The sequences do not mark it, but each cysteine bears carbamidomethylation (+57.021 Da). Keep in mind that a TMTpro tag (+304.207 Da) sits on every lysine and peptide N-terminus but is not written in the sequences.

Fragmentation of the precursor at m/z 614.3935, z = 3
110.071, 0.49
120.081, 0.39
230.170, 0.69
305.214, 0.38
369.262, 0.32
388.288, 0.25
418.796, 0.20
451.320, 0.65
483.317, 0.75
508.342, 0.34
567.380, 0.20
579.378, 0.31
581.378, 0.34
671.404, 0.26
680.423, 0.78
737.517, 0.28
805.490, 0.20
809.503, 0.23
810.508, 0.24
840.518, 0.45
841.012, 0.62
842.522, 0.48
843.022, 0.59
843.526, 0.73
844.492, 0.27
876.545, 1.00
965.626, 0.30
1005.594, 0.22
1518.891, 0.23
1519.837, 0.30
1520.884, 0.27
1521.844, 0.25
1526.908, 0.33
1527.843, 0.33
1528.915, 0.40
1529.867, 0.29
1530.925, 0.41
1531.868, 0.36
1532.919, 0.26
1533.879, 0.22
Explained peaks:
- y1 +K, 451.320
- y2 +Q, 579.378
- y3 +T, 680.423
- y5 +PV, 876.545
- y6 +E, 1005.594
- b1 +K, 737.517
- b1^2+, 369.262
- b2^2+ +V, 418.796
- b3 +E, 965.626
- b3^2+, 483.317
- b5^2+ +PV, 581.378
- intact tag, 305.214
Suggested sequence: KVEPVTQK
Chance of being right: 99%
Elemental formula: C65[13C]21H148N14[15N]6O22; Precursor error: -0.9 ppm; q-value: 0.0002; Protein: Band 4.1-like protein 2 (EPB41L2, O43491); Location: 725-732; Taxon: Homo sapiens

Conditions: Sample: Homo sapiens. The sample was digested using trypsin. Tandem mass spectra were obtained by HCD.